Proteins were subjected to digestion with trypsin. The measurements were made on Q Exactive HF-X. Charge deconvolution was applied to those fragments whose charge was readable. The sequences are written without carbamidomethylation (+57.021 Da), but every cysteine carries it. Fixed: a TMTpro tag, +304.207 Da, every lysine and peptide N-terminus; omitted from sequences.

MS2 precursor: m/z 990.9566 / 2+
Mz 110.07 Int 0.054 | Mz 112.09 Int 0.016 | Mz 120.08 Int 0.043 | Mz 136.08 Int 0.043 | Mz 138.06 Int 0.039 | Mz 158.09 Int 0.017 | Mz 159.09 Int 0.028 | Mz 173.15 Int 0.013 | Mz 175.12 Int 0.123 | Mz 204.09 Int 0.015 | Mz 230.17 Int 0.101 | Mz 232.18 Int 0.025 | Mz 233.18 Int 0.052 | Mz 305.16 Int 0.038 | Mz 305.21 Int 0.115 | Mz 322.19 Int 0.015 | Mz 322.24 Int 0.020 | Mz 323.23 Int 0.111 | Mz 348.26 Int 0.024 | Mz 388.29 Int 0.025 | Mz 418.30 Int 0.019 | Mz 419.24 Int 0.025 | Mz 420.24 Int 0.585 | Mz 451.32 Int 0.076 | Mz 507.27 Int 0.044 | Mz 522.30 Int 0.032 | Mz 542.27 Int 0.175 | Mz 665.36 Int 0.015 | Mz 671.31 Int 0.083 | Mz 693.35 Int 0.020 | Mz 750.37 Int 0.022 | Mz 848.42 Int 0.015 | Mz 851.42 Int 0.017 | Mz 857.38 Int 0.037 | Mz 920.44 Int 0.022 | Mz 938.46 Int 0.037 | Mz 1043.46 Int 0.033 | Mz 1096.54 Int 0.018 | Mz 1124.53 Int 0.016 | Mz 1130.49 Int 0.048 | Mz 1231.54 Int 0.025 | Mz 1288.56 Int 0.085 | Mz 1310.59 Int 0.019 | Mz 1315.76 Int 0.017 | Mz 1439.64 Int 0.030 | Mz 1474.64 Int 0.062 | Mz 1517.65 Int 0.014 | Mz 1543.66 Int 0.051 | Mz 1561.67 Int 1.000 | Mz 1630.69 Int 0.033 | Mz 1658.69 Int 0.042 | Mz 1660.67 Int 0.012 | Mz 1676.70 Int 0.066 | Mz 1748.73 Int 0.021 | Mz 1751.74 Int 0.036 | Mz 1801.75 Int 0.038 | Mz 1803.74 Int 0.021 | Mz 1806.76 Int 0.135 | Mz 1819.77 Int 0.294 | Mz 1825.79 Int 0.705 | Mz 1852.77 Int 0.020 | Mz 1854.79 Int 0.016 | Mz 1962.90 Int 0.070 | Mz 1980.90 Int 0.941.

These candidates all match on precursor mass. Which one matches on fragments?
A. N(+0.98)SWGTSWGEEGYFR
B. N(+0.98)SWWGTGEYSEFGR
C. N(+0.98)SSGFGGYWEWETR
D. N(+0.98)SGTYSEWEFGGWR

Answer: A

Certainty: 99%
Annotation:
- Imm-R-NH3, 112.09
- Imm-F, 120.08
- Imm-Y, 136.08
- y1-NH3, 158.09
- Imm-W, 159.09
- y1, 175.12
- y2-NH3, 305.16
- tag ion, 305.21
- y2, 322.19
- b1, 420.24
- b2, 507.27
- y4, 542.27
- a3, 665.36
- y5, 671.31
- b3, 693.35
- b4, 750.37
- b5, 851.42
- y7, 857.38
- b6-H2O, 920.44
- b6, 938.46
- y8, 1043.46
- a7, 1096.54
- b7, 1124.53
- y9, 1130.49
- y10, 1231.54
- y11, 1288.56
- b9, 1310.59
- b10, 1439.64
- y12, 1474.64
- y13-H2O, 1543.66
- y13, 1561.67
- parent, 1980.90